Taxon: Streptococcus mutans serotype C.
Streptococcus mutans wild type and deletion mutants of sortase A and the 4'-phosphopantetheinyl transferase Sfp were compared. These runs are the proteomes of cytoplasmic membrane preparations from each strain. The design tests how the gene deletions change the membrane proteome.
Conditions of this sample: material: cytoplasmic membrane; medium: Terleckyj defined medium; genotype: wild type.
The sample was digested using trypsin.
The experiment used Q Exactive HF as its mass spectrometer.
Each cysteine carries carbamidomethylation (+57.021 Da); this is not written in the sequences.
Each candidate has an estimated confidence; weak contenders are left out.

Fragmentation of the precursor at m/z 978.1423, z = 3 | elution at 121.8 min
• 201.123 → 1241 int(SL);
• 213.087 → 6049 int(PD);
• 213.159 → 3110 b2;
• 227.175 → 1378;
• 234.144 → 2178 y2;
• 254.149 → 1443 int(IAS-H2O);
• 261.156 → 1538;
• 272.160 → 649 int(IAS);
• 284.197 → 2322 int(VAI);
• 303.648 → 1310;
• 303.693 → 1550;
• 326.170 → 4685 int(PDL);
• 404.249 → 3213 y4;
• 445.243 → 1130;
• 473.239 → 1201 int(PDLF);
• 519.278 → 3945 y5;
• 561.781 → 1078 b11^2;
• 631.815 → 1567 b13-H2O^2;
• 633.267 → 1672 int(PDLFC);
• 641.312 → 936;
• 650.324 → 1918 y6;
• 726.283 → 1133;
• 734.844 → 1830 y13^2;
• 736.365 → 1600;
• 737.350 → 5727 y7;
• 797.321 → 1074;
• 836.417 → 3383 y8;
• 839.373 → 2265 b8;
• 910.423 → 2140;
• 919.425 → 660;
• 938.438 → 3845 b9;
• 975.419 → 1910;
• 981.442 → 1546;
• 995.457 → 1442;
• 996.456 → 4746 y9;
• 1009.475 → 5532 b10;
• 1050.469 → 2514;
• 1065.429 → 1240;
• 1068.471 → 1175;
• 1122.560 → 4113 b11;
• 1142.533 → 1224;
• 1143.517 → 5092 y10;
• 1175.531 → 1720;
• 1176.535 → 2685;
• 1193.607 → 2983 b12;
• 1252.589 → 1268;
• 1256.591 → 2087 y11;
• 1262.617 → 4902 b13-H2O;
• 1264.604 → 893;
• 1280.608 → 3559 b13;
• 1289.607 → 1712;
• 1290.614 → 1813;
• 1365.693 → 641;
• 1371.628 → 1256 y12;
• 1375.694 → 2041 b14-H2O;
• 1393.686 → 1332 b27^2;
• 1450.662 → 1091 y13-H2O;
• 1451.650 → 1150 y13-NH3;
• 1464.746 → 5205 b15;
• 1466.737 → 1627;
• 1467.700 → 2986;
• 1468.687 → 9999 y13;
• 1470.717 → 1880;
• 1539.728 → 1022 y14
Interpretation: LVMDGGEHVAIASLAPDLFCVSMN[Deamidated]GLSK
Match confidence: 99%
Alternatives: n/a
Precursor error: -4.4 ppm; Intensity explained: 72%; Backbone bonds with an ion: 20 of 27; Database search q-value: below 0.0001; Source protein: alanine transaminase (IGS65_009315, A0AAX1K5F5); Residues: 213-240; Protein's organism: Streptococcus mutans